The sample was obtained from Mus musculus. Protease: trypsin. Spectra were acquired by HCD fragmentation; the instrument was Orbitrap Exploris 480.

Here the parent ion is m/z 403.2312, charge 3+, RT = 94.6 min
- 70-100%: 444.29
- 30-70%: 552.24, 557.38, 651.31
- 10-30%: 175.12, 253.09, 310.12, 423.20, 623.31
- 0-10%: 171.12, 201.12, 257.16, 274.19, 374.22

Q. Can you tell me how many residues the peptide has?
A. Number of residues: 11.

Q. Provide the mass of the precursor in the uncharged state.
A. 1206.672 Da, obtained as 3 × (m/z − 1.00728).

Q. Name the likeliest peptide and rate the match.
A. DHGLEVLGLVR 99%

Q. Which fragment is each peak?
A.
- 175.12: y1
- 274.19: y2
- 444.29: y4
- 557.38: y5
- 253.09: b2
- 310.12: b3
- 423.20: b4
- 552.24: b5
- 651.31: b6
- 257.16: y2-NH3
- 171.12: internal GL